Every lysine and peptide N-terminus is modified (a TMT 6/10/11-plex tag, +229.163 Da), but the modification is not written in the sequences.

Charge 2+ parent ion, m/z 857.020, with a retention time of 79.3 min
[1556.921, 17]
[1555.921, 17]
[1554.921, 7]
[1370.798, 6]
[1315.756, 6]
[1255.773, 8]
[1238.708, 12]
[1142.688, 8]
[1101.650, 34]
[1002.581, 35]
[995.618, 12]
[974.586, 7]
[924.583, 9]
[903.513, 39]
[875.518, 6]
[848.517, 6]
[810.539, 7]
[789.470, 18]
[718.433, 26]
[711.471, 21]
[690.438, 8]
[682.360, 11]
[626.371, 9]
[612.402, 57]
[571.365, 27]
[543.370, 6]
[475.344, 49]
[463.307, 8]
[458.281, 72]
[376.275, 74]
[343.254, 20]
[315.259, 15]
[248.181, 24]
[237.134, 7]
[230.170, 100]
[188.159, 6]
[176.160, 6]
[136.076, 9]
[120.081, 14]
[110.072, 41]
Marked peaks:
| m/z | ion |
|---|---|
| 230.170 | whole tag |
| 376.275 | y1 |
| 458.281 | b2 |
| 612.402 | y3 |
| 475.344 | y2 |
| 110.072 | H immonium |
| 903.513 | b6 |
| 1002.581 | b7 |
| 1101.650 | b8 |
| 571.365 | b3 |
| 718.433 | b4 |
| 711.471 | y4 |
| 343.254 | b1 |
| 789.470 | b5 |
| 315.259 | a1 |
| 120.081 | F immonium |
| 1238.708 | b9 |
| 995.618 | y7 |
| 924.583 | y6 |
| 690.438 | a4 |
| 1255.773 | y9 |
| 1142.688 | y8 |
| 974.586 | a7 |
| 237.134 | internal-VH |
| 810.539 | y5 |
| 1370.798 | y10 |
| 543.370 | a3 |
| 875.518 | a6 |
| 848.517 | precursor-NH3++ |
Top hit: LDLFANVVHVK
Match probability: 99%
Runners-up: nothing close
Chemical formula: C75[13C]8H135N17[15N]2O19
Matched intensity: 86%
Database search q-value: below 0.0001
Neutral mass: 1712.025 Da
Residues the ladder does not order: none

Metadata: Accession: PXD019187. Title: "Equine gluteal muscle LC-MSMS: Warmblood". The sample analysed here came from Equus caballus. The study asks which molecular changes drive myofibrillar myopathy (MFM) in Warmblood horses. Gluteus medius biopsies from 5 MFM and 4 control Warmblood horses were profiled by TMT10 quantitative proteomics alongside a separate mRNA-seq dataset. Enzymatic digestion was performed using trypsin. The data come from Q Exactive HF.